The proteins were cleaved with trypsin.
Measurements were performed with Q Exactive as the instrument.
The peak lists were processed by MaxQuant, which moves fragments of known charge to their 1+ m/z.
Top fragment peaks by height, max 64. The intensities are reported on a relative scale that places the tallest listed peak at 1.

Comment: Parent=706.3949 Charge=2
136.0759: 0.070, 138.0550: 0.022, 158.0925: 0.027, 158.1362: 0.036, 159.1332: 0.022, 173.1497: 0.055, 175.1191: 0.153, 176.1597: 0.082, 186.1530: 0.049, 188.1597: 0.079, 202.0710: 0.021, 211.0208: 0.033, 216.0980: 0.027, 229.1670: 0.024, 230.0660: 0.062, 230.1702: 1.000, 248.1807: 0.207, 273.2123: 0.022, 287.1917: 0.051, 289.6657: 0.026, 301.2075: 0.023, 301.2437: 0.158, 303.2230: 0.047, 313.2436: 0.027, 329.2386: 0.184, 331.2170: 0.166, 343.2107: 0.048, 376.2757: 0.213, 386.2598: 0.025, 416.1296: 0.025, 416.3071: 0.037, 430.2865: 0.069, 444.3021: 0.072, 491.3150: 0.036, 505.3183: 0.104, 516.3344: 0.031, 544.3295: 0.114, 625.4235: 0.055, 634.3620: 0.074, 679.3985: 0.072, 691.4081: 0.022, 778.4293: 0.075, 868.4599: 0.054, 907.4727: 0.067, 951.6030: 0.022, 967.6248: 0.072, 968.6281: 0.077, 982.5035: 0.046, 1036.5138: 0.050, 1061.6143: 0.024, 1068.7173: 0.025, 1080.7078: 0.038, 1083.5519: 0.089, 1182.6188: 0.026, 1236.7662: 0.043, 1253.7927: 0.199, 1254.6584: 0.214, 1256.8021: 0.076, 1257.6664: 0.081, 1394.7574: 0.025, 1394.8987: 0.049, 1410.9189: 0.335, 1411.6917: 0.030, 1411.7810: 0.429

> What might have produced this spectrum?
[TMT6plex]-VTNYAEEK[TMT6plex], almost certain, 99%

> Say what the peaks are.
{"136.08": "Y immonium", "230.17": "cleaved tag", "301.24": "a_1", "329.24": "b_1", "376.28": "y_1", "430.29": "b_2", "505.32": "y_2", "516.33": "a_3", "544.33": "b_3", "634.36": "y_3", "778.43": "b_5", "868.46": "y_5", "907.47": "b_6", "982.50": "y_6", "1036.51": "b_7", "1083.55": "y_7", "1411.78": "precursor"}

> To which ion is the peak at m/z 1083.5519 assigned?
m/z 1083.5519 is assigned as y_7, that is, the last 7 residues (TNYAEEK), charge 1+.

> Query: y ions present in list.
y1, y2, y3, y5, y6 and y7.

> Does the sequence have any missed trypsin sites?
Missed cleavages: none.